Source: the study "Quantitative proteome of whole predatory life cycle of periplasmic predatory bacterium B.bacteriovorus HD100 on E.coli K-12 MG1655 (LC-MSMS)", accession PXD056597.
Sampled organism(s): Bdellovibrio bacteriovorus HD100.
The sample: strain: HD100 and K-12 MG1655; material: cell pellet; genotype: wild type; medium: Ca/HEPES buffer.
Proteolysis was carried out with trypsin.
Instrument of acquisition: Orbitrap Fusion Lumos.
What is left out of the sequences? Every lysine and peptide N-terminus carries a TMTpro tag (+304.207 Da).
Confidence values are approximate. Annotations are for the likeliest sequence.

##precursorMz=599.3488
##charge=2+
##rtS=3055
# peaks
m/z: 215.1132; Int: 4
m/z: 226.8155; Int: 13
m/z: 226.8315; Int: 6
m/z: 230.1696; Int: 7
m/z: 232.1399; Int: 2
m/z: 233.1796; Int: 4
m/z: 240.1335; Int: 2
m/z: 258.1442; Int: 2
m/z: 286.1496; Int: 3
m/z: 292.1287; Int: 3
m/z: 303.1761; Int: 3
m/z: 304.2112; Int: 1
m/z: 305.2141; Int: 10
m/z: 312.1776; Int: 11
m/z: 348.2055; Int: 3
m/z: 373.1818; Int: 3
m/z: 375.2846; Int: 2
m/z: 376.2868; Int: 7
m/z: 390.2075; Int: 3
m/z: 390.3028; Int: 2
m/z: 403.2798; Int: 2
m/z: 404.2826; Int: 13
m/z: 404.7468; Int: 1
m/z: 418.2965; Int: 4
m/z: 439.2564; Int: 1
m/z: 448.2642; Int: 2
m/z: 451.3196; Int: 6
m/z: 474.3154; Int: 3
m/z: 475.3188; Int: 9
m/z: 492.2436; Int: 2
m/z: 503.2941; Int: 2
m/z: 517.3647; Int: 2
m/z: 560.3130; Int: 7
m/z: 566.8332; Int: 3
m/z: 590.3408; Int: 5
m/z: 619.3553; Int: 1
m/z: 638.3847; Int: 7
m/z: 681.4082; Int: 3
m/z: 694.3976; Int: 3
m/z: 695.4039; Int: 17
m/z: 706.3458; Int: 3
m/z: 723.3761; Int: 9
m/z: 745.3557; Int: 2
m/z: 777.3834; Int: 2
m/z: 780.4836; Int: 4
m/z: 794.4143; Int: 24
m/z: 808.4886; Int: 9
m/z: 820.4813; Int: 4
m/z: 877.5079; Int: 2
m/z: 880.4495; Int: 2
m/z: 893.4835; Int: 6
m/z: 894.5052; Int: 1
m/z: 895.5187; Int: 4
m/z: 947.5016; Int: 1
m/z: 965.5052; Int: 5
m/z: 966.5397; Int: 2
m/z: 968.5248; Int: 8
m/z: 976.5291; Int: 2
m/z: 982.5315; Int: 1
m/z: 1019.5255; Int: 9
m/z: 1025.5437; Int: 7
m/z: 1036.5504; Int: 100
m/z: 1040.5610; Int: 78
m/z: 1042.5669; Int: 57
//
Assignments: 232.1399: y2, 303.1761: y3, 390.2075: y4, 503.2941: y5, 560.3130: y6, 723.3761: y7, 794.4143: y8, 404.2826: b1, 475.3188: b2, 638.3847: b3, 695.4039: b4, 808.4886: b5, 895.5187: b6, 215.1132: y2-NH3, 286.1496: y3-NH3, 373.1818: y4-NH3, 706.3458: y7-NH3, 777.3834: y8-NH3, 877.5079: b6-H2O, 376.2868: a1, 590.3408: precursor-H2O^2+, 240.1335: internal-GLS-H2O, 258.1442: internal-GLS, 292.1287: internal-AYG, 305.2141: cleaved tag
Ranking: {"VAYGLSAGR": 0.99}
Modified residues: only the fixed ones
Monoisotopic mass: 1196.6838 Da
Precursor mass error: -0.6 ppm
Explained intensity: 29%
Cleavages seen: 7 of 8